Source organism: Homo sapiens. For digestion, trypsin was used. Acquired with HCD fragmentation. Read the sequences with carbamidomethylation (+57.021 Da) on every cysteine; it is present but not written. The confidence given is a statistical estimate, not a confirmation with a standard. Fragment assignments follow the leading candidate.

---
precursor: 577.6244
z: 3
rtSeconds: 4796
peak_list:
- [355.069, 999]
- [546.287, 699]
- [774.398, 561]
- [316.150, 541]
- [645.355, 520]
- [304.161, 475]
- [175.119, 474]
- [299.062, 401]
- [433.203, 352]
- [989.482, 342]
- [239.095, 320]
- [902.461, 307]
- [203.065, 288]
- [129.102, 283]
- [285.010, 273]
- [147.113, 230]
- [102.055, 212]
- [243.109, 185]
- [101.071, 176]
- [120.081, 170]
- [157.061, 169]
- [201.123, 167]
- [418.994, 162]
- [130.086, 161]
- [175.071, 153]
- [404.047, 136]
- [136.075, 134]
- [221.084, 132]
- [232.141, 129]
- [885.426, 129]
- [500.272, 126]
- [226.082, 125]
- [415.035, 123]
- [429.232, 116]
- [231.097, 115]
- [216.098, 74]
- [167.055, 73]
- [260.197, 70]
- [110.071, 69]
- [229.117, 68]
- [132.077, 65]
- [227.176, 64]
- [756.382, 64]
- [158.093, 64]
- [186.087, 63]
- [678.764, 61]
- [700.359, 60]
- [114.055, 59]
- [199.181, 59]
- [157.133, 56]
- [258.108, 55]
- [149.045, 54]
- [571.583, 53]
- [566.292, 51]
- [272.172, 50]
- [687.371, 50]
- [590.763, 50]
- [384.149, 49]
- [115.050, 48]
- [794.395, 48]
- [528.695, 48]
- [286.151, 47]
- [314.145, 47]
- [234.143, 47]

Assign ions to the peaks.
175.119 y1 +R; 304.161 y2 +E; 433.203 y3 +E; 546.287 y4 +L; 645.355 y5 +V; 774.398 y6 +E; 902.461 y7 +Q; 989.482 y8 +S; 203.065 b2 +SD; 316.150 b3 +L; 429.232 b4 +L; 500.272 b5 +A; 158.093 y1-NH3; 286.151 y2-H2O; 756.382 y6-H2O; 885.426 y7-NH3; 175.071 a2; 186.087 internal AN; 199.181 internal LL-CO; 201.123 internal DL-CO; 216.098 internal QS; 227.176 internal LL; 229.117 internal DL; 243.109 internal NQ; 258.108 internal QE; 314.145 internal ANQ; 101.071 imm(Q); 102.055 imm(E)

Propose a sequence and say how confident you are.
SDLLANQSQEVLEER
Confidence in the match: 0.99

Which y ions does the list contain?
y1, y2, y3, y4, y5, y6, y7 and y8.

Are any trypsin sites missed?
No site was missed.

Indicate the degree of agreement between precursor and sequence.
The theoretical value, m/z 577.6234, yields a relative error of +1.8 ppm.

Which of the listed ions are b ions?
b2, b3, b4 and b5.